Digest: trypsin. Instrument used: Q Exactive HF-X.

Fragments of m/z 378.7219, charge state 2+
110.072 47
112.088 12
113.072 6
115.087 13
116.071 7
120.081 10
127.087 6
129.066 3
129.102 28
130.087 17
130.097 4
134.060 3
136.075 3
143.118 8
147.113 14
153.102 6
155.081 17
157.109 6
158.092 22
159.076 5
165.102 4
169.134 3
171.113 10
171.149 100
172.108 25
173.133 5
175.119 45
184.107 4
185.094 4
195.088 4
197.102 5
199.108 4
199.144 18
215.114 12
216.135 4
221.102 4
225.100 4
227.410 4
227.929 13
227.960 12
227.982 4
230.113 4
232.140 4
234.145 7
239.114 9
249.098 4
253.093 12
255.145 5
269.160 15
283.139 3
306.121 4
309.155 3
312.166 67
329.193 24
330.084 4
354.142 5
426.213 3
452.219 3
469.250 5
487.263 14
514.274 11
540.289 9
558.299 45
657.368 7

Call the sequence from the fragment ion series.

For the precursor at m/z 378.7219 in charge state 2+, the neutral mass is 755.429 Da.

y ladder, read from the C-terminal end, beginning with water plus a proton (19.018):
y1 175.119: +156.101 = R
y2 232.140: +57.021 = G
y3 329.193: +97.053 = P
y5 487.263: +158.070 = a gap consistent with A + S, or G + T
y6 558.299: +71.036 = A
y7 657.368: +99.069 = V
MH+ minus the last y ion: 99.07 = V

Result: VVA[158.070]PGR, incomplete where a mass is shown.

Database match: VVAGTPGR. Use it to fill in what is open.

158.070 Da is GT, whose residues add up to 158.069.
The peptide's calculated mass is 755.429 Da.

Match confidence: high, 99%
Assignments:
immonium R-NH3 112.088
int(PG-CO) 127.087
int(AG) 129.066
int(VA-CO) 143.118
int(PG) 155.081
y1-H2O 157.109
y1-NH3 158.092
int(GT) 159.076
int(VA) 171.113
a2 171.149
y1 175.119
int(TP) 199.108
b2 199.144
y2-NH3 215.114
int(AGT) 230.113
y2 232.140
y3-NH3 312.166
y3 329.193
y5-H2O 469.250
y5 487.263
y6-H2O 540.289
y6 558.299
y7 657.368